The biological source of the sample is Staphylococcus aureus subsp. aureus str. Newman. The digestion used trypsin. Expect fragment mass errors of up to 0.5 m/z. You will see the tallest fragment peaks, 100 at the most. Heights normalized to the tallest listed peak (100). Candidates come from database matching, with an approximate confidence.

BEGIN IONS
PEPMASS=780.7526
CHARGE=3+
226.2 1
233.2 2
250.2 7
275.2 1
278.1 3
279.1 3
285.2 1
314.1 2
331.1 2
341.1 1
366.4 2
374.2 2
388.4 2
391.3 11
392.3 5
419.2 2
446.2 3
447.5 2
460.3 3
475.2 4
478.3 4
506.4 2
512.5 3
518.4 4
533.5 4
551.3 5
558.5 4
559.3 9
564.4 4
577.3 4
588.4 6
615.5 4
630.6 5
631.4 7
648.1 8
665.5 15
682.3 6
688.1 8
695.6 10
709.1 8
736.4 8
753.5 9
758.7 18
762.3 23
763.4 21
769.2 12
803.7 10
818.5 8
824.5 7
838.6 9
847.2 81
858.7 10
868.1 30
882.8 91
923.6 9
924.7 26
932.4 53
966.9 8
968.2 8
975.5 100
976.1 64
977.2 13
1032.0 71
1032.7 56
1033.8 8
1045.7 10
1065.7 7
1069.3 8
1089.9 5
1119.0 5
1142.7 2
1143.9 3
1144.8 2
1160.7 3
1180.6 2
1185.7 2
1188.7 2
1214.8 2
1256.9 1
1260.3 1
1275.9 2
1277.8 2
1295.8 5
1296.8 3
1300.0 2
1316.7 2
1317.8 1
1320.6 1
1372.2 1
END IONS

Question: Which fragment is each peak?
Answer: {"y13 2+": 762.3, "y15 2+ +GL": 847.2, "y16 2+ +A": 882.8, "y18 2+ +SV": 975.5, "y19 2+ +L": 1032.0, "b2 +NY": 278.1, "b3 +L": 391.3, "b4 +S": 478.3, "b5 +V": 577.3, "b9": 932.4, "b13": 1320.6, "b4-H2O": 460.3, "a2": 250.2, "b5-H2O or y15-H2O 3+": 559.3}

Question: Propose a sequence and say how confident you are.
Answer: NYLSVAGLNATESYLLKEVQK (99%)

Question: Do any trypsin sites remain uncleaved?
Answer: The enzyme failed to cut after K17, giving a count of 1.